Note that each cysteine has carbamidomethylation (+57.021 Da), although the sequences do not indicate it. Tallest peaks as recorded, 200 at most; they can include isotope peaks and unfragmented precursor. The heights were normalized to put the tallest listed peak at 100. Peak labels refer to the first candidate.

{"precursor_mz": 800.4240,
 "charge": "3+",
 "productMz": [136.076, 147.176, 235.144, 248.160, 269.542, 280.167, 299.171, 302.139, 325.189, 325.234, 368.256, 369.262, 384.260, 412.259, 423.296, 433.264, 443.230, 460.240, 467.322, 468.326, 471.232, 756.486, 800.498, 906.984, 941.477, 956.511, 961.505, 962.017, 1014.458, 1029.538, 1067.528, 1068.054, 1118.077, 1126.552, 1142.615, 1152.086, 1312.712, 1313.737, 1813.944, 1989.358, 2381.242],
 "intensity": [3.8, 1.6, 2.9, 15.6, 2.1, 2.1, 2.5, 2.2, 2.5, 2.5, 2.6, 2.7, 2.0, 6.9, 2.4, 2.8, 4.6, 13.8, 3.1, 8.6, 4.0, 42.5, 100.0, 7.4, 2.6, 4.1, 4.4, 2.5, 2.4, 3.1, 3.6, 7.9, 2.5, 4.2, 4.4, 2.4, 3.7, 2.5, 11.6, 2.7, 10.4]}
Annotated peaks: 248.160 y2+; 460.240 y4+; 1029.538 y9+; 1142.615 y10+; 1312.712 y12+; 906.984 y17++; 956.511 y18++; 325.189 b3+; 471.232 b4-NH3+; 941.477 b9-H2O+; 1126.552 b11-H2O+; 961.505 b18-H2O++; 1068.054 b20-NH3++; 1118.077 b21-H2O++; 299.171 VAQ internal; 136.076 imm Y
Putative IDs:
1) QPVYVSDVAQGILNALRDPDTK: highly likely, 90%
PTMs: none; Precursor mass error: +0.4 ppm; Bonds covered: 8 of 21; Protein: NADH dehydrogenase [ubiquinone] 1 alpha subcomplex subunit 9, mitochondrial (LOC113508214, A0A7E5X3L0); Location: 248-269; Species: Trichoplusia ni; Residues whose order the peaks leave open: Q1-V3, S6-Q10, G11-I12, N14-D18, P19-D20, T21-K22

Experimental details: The study's record names Spodoptera frugiperda and Trichoplusia ni. The sample: strain: High Five; material: cells; extract: tryptic peptides, high pH reversed-phase prefractionated; method: MaxQuant Andromeda peak list, HCD FTMS. The protease here was trypsin. The software merged each recognised isotope cluster into one peak at charge 1.